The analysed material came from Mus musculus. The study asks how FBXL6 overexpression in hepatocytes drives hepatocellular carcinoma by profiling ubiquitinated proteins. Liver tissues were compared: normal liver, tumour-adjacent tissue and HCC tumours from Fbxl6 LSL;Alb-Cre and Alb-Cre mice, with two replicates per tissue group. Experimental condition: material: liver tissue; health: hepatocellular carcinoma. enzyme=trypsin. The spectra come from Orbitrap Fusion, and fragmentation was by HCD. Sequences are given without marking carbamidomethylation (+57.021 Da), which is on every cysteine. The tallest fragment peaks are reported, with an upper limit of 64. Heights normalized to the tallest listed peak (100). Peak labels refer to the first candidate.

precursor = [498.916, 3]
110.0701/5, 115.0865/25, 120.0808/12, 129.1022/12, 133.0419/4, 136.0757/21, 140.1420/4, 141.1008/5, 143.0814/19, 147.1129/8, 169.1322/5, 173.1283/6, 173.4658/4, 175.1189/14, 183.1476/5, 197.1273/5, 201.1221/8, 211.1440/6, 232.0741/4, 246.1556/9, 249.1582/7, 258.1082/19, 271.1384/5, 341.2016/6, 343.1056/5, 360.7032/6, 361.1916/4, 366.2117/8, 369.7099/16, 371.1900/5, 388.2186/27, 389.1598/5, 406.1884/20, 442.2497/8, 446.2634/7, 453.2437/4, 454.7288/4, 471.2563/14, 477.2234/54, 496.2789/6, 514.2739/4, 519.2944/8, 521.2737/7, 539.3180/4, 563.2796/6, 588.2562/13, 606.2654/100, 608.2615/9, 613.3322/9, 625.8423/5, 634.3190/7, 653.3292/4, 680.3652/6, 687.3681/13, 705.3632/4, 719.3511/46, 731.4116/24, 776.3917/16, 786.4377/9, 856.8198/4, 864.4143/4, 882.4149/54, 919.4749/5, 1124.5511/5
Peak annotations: {"y1 +R": 175.1189, "y2 +A": 246.1556, "y3 +C": 406.1884, "y4 +A": 477.2234, "y5 +E": 606.2654, "y6 +I": 719.3511, "y7 +Y": 882.4149, "y8 +K[+114.0429]": 1124.5511, "b2 +AA": 143.0814, "b3 +D": 258.1082, "b4 +L": 371.1900, "b5 +K[+114.0429]": 613.3322, "b6 +Y": 776.3917, "y3-17": 389.1598, "y5-18": 588.2562, "a2": 115.0865, "int. AC": 232.0741, "int. DLK[+114.0429]": 471.2563, "int. LK[+114.0429]Y": 519.2944, "int. DLK[+114.0429]Y": 634.3190, "immonium C(cam)": 133.0419, "immonium Y": 136.0757}
Proposed peptide: AADLK[+114.0429]YIEACAR
How sure: 99%
Modifications: a diglycine remnant of ubiquitin on K5
Intensity explained: 61%
Protein match: UDP-glucose 6-dehydrogenase (Ugdh, O70475)
Neutral mass: 1493.726 Da